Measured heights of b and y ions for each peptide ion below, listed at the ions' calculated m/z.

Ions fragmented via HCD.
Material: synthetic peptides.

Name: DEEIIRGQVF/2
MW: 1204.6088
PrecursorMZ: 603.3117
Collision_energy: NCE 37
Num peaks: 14
166.086 430 y1
245.077 999 b2
265.155 130 y2
374.119 529 b3
487.203 80 b4
600.288 10 b5
606.336 240 y5
719.420 529 y6
756.389 70 b6
813.410 60 b7
832.504 360 y7
941.469 310 b8
961.547 330 y8
1040.537 40 b9

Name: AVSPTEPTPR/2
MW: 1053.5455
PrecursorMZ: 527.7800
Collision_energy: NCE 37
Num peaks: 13
171.113 450 b2
175.119 30 y1
258.145 80 b3
272.172 80 y2
373.219 20 y3
399.211 290 y7++
442.727 40 y8++
470.272 999 y4
599.315 260 y5
682.341 40 b7
700.362 450 y6
797.415 460 y7
884.447 420 y8

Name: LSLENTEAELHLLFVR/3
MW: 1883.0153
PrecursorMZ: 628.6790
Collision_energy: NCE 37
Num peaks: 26
175.119 370 y1
201.123 679 b2
274.187 160 y2
314.207 20 b3
392.745 250 y6++
421.256 480 y3
443.250 20 b4
449.287 100 y7++
513.808 70 y8++
534.340 639 y4
549.327 230 y9++
613.848 130 y10++
647.424 779 y5
664.372 170 y11++
721.394 130 y12++
784.483 999 y6
785.915 90 y13++
842.457 20 y14++
885.973 20 y15++
897.567 529 y7
1026.609 440 y8
1097.647 599 y9
1226.689 310 y10
1327.737 150 y11
1441.780 80 y12
1570.822 30 y13

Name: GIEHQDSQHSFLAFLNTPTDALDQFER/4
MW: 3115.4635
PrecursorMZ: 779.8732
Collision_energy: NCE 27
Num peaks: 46
171.113 80 b2
175.119 70 y1
219.111 20 b4++
300.155 10 b3
304.162 60 y2
404.203 20 y6++
437.214 30 b4
451.230 100 y3
516.728 50 b9++
560.244 110 b10++
565.273 30 b5
570.946 10 b15+++
579.289 210 y4
596.286 959 y10++
608.960 20 b16+++
633.779 120 b11++
642.643 310 b17+++
646.810 170 y11++
680.300 40 b6
690.321 270 b12++
694.315 490 y5
725.839 939 b13++
760.373 60 y13++
799.373 999 b14++
807.400 350 y6
808.392 130 b22+++
855.915 559 b15++
878.437 230 y7
895.390 50 b8
912.937 649 b16++
963.461 440 b17++
993.464 230 y8
1032.449 30 b9
1062.511 10 b19++
1094.511 230 y9
1119.481 20 b10
1120.024 30 b20++
1155.543 50 b21++
1175.577 20 y20++
1191.564 759 y10
1266.550 20 b11
1292.612 40 y11
1379.634 40 b12
1406.655 20 y12
1450.671 40 b13
1597.739 10 b14

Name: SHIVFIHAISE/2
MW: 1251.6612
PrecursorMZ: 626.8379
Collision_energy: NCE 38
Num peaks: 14
148.060 190 y1
225.098 999 b2
235.092 240 y2
338.182 350 b3
417.735 430 b7++
437.251 90 b4
453.253 150 b8++
556.273 70 y5
584.319 200 b5
697.403 300 b6
816.425 20 y7
834.462 30 b7
915.493 30 y8
1028.578 30 y9

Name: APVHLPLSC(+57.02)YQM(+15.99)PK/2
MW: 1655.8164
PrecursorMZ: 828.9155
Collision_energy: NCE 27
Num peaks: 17
169.097 40 b2
244.166 100 y2
391.201 20 y3
405.224 230 b4
518.309 549 b5
695.336 210 y11++
744.871 30 y12++
793.397 70 y13++
842.354 10 y6
929.386 40 y7
1042.470 10 y8
1139.522 999 y9
1252.606 170 y10
1266.630 30 b11
1389.665 40 y11
1413.665 40 b12
1488.734 30 y12

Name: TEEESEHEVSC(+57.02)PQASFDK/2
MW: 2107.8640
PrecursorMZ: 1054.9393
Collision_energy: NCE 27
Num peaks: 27
147.113 250 y1
231.098 160 b2
262.140 350 y2
409.208 280 y3
496.240 679 y4
567.277 460 y5
702.814 170 y12++
705.257 180 b6
771.804 120 b13++
792.389 999 y7
807.323 110 b14++
810.852 190 y14++
842.316 659 b7
875.373 390 y15++
939.894 500 y16++
952.419 420 y8
971.359 859 b8
1004.415 100 y17++
1039.451 859 y9
1070.427 879 b9
1138.520 500 y10
1157.459 310 b10
1267.562 679 y11
1317.490 649 b11
1404.621 430 y12
1533.664 110 y13
1542.601 150 b13

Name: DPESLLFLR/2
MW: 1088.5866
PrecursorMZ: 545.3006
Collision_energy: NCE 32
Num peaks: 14
175.119 140 y1
213.087 300 b2
288.203 100 y2
342.130 200 b3
429.162 100 b4
435.271 370 y3
487.787 230 y8++
542.246 40 b5
548.355 619 y4
655.330 30 b6
661.440 370 y5
748.472 999 y6
877.514 579 y7
974.567 20 y8

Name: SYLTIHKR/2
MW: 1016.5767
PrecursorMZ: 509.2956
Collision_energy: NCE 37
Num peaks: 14
175.119 410 y1
251.103 569 b2
277.182 70 y4++
303.214 130 y2
327.706 140 y5++
364.187 80 b3
384.248 140 y6++
440.273 400 y3
465.234 20 b4
465.780 40 y7++
553.357 370 y4
654.405 999 y5
767.489 829 y6
930.552 10 y7

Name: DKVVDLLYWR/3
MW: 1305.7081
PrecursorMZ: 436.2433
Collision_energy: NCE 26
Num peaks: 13
175.119 80 y1
244.129 20 b2
262.634 60 y3++
279.150 20 b5++
335.692 20 b6++
343.198 50 b3
361.198 250 y2
442.266 60 b4
524.262 999 y3
557.293 240 b5
637.346 210 y4
670.377 390 b6
783.461 100 b7

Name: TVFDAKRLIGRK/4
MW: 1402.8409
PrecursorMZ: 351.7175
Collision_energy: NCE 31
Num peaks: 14
147.113 380 y1
201.123 130 b2
314.550 210 y8+++
352.893 50 y9+++
360.235 70 y3
371.756 150 y6++
401.916 210 y10+++
434.938 20 y11+++
435.803 140 y7++
471.322 519 y8++
473.319 30 y4
528.835 999 y9++
586.404 30 y5
602.370 390 y10++

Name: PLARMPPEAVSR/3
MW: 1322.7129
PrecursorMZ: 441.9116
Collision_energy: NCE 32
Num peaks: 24
175.119 260 y1
211.144 60 b2
219.645 110 b4++
262.151 70 y2
285.165 210 b5++
329.680 40 y6++
333.691 150 b6++
361.219 80 y3
378.206 90 y7++
382.218 30 b7++
432.257 320 y4
438.282 100 b4
446.739 30 b8++
521.777 50 y9++
557.295 779 y10++
561.299 240 y5
569.323 230 b5
575.308 10 b11++
613.837 999 y11++
658.352 290 y6
755.405 160 y7
886.445 50 y8
892.471 40 b8
963.508 10 b9